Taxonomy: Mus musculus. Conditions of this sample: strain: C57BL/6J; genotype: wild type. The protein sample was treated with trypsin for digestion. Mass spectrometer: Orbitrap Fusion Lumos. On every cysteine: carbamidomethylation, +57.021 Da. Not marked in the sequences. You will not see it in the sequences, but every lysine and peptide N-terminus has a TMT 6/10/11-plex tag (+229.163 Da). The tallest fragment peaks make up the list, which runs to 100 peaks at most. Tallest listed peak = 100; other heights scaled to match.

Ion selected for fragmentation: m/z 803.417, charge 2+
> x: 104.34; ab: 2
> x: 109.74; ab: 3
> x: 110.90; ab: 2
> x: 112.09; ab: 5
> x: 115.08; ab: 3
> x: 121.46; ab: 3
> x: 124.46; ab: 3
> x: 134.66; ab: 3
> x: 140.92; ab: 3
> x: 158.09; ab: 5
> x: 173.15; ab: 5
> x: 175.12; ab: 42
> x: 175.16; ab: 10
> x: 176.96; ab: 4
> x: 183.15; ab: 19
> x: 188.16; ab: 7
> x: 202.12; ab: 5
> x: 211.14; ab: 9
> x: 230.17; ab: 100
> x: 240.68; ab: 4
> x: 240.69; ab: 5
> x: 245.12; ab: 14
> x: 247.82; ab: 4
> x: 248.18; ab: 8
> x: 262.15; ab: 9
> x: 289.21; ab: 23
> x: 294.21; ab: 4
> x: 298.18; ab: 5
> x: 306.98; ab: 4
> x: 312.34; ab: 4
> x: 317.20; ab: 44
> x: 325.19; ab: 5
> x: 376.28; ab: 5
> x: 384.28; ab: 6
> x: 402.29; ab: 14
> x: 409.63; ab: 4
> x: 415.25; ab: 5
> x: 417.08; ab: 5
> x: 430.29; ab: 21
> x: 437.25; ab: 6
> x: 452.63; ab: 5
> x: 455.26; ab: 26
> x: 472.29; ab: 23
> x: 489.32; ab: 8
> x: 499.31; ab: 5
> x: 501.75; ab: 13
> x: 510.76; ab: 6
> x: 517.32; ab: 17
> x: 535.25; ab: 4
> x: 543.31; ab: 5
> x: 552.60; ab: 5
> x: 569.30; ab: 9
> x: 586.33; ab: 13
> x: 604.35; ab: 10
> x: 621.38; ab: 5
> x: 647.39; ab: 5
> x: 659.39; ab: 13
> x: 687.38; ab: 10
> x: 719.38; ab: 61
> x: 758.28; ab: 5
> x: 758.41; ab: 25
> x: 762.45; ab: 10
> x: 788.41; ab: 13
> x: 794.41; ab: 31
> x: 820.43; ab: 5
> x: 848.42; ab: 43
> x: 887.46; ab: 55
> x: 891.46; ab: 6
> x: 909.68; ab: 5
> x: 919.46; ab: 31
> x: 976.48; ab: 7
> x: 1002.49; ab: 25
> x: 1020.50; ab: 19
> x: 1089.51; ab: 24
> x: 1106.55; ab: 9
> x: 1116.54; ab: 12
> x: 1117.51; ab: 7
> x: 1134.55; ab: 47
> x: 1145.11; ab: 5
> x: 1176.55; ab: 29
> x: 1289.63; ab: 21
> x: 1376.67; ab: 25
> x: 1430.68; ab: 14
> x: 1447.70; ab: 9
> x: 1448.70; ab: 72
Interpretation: SLSSDEATNPISR
How sure: 99%
Lower-ranked matches: none
Modified residues: only the fixed ones
Chemical formula: C63[13C]4H113N18[15N]O26
Intensity explained: 73%
Bond coverage: 11 of 12
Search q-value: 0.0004
Source protein: FMR1-interacting protein NUFIP2 (Nufip2, Q5F2E7)
Protein positions: 111-123
Precursor neutral mass: 1604.819 Da
Order not shown by the fragments: P10-I11
Marked peaks: imm(R-NH3) = 112.09, y1-NH3 = 158.09, y1 = 175.12, internal-PI-CO = 183.15, internal-PI = 211.14, whole tag = 230.17, y2-NH3 = 245.12, y2 = 262.15, a1 = 289.21, internal-PIS = 298.18, b1 = 317.20, internal-NPI = 325.19, a2 = 402.29, b2 = 430.29, y4-NH3 = 455.26, y4 = 472.29, a3 = 489.32, b3-H2O = 499.31, y9++ = 501.75, b3 = 517.32, y5-NH3 = 569.30, y5 = 586.33, b4 = 604.35, y6 = 687.38, b5 = 719.38, y7 = 758.41, precursor-H2O++ = 794.41, a6 = 820.43, b6 = 848.42, y8 = 887.46, a7 = 891.46, b7 = 919.46, y9 = 1002.49, b8 = 1020.50, y10 = 1089.51, a9 = 1106.55, b9-H2O = 1116.54, b9-NH3 = 1117.51, b9 = 1134.55, y11 = 1176.55, y12 = 1289.63